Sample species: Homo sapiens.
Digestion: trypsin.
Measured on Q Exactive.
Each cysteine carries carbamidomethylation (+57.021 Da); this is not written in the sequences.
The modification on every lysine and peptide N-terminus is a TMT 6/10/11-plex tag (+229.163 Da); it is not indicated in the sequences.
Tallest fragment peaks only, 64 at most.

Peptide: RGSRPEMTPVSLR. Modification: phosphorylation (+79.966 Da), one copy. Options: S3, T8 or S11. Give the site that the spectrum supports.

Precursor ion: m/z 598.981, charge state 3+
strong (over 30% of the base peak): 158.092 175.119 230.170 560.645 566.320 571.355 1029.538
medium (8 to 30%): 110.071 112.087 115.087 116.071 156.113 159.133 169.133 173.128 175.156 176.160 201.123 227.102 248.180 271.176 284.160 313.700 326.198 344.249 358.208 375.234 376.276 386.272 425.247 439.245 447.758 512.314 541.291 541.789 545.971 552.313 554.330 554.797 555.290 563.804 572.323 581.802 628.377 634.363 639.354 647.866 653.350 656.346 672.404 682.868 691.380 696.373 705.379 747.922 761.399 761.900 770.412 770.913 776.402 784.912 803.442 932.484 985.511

Site: S3. Peptide: RGS(ph)RPEMTPVSLR. Take y6 at 672.404, y7 at 803.442 and y9 at 1029.538: this evidence fits S3 and not T8. Ion evidence (y5 at 571.355, y7 at 803.442 and y9 at 1029.538) fits S3, not S11.

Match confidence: 0.99
Identified fragments: [(175.119, "y1 +R"), (375.234, "y3 +SL"), (571.355, "y5 +PV"), (672.404, "y6 +T"), (803.442, "y7 +M"), (932.484, "y8 +E"), (1029.538, "y9 +P"), (386.272, "b1 +R"), (158.092, "y1-NH3"), (271.176, "y2-NH3"), (358.208, "y3-NH3"), (554.330, "y5-NH3"), (656.346, "y12-H3PO4^2"), (512.314, "b3-H3PO4"), (447.758, "b6-H3PO4^2"), (563.804, "b8-H3PO4^2"), (705.379, "b11-H3PO4^2"), (566.320, "precursor-H3PO4^3"), (173.128, "internal SL-CO"), (201.123, "internal SL"), (227.102, "internal PE"), (284.160, "internal PVS"), (112.087, "imm R-NH3"), (230.170, "tag ion")]